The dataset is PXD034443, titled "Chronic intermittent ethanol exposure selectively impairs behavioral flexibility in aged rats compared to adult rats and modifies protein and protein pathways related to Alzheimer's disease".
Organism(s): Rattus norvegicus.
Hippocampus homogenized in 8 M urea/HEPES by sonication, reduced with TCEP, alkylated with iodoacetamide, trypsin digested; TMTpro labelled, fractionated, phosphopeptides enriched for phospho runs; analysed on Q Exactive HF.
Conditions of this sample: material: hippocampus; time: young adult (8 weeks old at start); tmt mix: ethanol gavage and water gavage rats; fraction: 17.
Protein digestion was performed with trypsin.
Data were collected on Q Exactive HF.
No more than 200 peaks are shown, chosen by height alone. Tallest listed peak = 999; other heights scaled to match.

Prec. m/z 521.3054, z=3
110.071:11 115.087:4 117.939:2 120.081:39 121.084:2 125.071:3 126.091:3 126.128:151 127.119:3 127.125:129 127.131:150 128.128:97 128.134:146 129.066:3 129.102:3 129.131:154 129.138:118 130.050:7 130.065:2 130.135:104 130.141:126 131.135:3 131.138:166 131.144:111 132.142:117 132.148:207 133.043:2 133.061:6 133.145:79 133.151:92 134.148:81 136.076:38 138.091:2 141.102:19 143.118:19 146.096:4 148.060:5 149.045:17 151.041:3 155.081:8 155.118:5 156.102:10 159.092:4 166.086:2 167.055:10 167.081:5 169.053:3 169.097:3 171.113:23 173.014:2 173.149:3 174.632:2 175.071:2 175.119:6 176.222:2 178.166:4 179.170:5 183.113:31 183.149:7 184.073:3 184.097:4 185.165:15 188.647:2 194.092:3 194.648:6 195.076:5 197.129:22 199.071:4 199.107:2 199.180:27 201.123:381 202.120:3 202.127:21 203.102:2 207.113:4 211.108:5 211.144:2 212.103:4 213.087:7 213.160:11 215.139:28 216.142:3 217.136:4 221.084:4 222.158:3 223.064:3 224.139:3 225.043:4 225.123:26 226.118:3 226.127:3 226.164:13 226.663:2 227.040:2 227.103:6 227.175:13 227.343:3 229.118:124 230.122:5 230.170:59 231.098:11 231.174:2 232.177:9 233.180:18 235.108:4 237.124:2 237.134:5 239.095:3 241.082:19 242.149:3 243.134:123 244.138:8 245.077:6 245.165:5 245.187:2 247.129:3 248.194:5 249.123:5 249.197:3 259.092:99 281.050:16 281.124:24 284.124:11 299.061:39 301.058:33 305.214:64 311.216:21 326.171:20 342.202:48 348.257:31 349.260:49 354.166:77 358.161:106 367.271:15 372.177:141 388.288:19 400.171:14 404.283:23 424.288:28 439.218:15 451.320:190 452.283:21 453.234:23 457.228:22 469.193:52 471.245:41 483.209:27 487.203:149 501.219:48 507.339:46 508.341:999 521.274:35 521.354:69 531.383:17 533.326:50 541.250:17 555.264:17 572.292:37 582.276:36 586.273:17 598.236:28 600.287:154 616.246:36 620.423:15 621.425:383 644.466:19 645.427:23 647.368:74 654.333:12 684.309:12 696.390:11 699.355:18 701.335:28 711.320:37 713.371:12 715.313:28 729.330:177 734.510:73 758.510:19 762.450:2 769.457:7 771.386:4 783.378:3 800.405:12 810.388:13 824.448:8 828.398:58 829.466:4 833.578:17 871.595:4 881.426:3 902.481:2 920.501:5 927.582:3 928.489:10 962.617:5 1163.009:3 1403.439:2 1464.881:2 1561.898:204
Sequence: DLEELEVILGK[+304.2071]
Assignment confidence: 99%
Mods: a TMTpro tag on K11; Calculated monoisotopic mass: 1560.8935 Da; Mass error: +0.5 ppm; Matched intensity: 79%; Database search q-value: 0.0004; Source protein: Regulator of microtubule dynamics protein 3 (Rmdn3, Q66H15); Protein positions: 461-471; Precursor neutral mass: 1560.894 Da
Peak annotations: y2 (508.34), y3 (621.43), a2 (201.12), reporter (132.15), prec (1561.90), y1 (451.32), b6 (729.33), reporter (131.14), b5 (600.29), reporter (129.13), reporter (126.13), reporter (127.13), b4 (487.20), reporter (128.13), internal-LEE (372.18), reporter (127.13), reporter (130.14), b2 (229.12), internal-LE (243.13), reporter (129.14), reporter (132.14), reporter (131.14), b3 (358.16), reporter (130.14), internal-EE (259.09), reporter (128.13), reporter (133.15), reporter (134.15), reporter (133.15), internal-LEE-H2O (354.17), y4 (734.51), intact tag (305.21), b7 (828.40), b4-H2O (469.19), internal-EELE (501.22), internal-LEV (342.20), internal-ELEV (471.25), a5 (572.29), b6-H2O (711.32), b5-H2O (582.28), internal-LE-CO (215.14), a6 (701.34), internal-IL-CO (199.18), internal-LE-H2O (225.12), internal-LG (171.11), a2 13C (202.13), y3(2+) (311.22), internal-LG-CO (143.12), internal-EE-H2O (241.08), y5 (833.58), internal-VI-CO (185.17), y1(2+) (226.16), internal-IL (227.18), b7-H2O (810.39), a7 (800.41), internal-VI (213.16), internal-EE-CO (231.10), internal-LE 13C (244.14), b2-H2O (211.11), b2 13C (230.12), y6 (962.62), internal-LE-CO 13C (216.14), reporter (127.12), internal-LE-H2O 13C (226.13), reporter (131.14), y1(2+) 13C (226.66)